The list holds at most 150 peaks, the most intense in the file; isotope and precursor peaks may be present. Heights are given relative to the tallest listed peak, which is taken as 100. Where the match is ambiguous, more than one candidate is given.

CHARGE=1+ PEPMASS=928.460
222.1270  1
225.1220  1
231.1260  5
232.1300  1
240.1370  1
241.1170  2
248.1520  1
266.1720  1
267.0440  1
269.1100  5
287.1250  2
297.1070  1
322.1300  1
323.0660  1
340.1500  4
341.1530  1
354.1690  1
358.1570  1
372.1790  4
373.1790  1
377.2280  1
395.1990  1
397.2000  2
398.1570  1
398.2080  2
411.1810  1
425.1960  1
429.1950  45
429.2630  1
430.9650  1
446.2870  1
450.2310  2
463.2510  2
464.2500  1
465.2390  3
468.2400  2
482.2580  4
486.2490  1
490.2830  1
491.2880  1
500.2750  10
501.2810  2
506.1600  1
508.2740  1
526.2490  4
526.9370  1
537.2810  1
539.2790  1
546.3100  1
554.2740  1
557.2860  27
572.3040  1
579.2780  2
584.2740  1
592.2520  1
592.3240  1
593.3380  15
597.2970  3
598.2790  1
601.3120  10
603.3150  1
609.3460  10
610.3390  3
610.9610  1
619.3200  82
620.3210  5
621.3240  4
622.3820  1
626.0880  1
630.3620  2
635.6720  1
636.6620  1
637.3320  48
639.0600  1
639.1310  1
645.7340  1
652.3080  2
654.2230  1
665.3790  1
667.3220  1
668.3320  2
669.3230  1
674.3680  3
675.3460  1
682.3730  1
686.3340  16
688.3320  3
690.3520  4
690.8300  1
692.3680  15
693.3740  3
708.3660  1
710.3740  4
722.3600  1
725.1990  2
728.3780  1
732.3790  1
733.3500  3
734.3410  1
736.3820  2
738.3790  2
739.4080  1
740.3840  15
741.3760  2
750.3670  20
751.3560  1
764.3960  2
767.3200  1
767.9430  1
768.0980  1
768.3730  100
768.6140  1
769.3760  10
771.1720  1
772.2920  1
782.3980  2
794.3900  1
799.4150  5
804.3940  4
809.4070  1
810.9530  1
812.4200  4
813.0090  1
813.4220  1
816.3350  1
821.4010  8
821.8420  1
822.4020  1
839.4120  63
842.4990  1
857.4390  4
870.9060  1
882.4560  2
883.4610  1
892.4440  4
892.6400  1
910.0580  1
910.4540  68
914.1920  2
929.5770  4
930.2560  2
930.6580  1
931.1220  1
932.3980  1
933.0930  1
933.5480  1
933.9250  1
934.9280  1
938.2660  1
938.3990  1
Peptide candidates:
* ELEKHMAA - secure
Elemental formula: C39H65N11O13S
Theoretical neutral mass: 927.4484 Da
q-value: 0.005
Protein's organism: Homo sapiens
Measured neutral mass: 927.453 Da
Stretches of unproven order: none
Interpreted peaks: 241.1170 = internal HM-CO, 269.1100 = internal HM, 340.1500 = internal HMA, 341.1530 = internal HMA M+1, 372.1790 = b_3, 373.1790 = b_3 M+1, 395.1990 = internal EKH, 397.2000 = internal KHM, 411.1810 = y_4-H2O, 429.1950 = y_4, 468.2400 = internal KHMA, 482.2580 = b_4-H2O, 500.2750 = b_4, 501.2810 = b_4 M+1, 526.2490 = internal EKHM, 557.2860 = y_5, 609.3460 = a_5, 610.3390 = a_5 M+1, 619.3200 = b_5-H2O, 620.3210 = b_5-H2O M+1, 621.3240 = b_5-H2O M+2, 637.3320 = b_5, 668.3320 = y_6-H2O, 686.3340 = y_6, 740.3840 = a_6, 741.3760 = a_6 M+1, 750.3670 = b_6-H2O, 751.3560 = b_6-NH3, 768.3730 = b_6, 769.3760 = b_6 M+1, 782.3980 = y_7-NH3, 799.4150 = y_7, 821.4010 = b_7-H2O, 822.4020 = b_7-H2O M+1, 839.4120 = b_7, 910.4540 = prec-H2O

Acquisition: The analysed material came from Homo sapiens. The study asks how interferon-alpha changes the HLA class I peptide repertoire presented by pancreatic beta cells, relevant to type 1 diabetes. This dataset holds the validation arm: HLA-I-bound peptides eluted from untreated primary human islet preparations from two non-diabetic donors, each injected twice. Recorded for this sample: material: pancreatic islets; clinical group: non-diabetic donor; treatment: none (untreated); extract: HLA class I-bound peptides (W6/32 immunoprecipitation). Protease digestion: not performed. Which instrument? timsTOF SCP.